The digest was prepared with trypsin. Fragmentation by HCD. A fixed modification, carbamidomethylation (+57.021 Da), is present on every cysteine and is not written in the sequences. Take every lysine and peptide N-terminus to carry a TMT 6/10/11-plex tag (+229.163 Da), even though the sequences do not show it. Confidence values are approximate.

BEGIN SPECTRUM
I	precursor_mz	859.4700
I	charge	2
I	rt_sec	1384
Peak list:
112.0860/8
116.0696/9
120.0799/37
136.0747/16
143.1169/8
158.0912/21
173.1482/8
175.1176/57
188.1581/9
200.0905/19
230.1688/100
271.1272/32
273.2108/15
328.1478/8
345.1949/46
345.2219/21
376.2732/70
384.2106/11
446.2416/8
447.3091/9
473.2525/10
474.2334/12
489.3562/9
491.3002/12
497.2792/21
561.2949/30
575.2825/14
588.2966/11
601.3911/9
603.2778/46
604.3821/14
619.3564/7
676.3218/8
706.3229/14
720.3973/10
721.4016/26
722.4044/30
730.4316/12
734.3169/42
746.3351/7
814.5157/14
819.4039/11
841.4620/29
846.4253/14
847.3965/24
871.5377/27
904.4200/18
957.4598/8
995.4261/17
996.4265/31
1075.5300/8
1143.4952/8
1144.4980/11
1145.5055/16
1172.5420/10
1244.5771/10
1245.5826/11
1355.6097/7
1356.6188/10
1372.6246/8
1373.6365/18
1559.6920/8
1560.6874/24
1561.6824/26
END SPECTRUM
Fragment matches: 376.2732 (y1 +K) | 491.3002 (y2 +D) | 604.3821 (y3 +I) | 814.5157 (y5 +PI) | 871.5377 (y6 +G) | 345.1949 (b1 +D) | 474.2334 (b2 +E) | 603.2778 (b3 +E) | 734.3169 (b4 +M) | 847.3965 (b5 +I) | 904.4200 (b6 +G) | 446.2416 (a2) | 575.2825 (a3) | 706.3229 (a4) | 819.4039 (a5) | 230.1688 (tag ion)
Assignment: DEEMIGPIIDK
Confidence: possible
Other candidates: DEEMIGPILDK (possible)
These differ only by I and L, which have the same mass.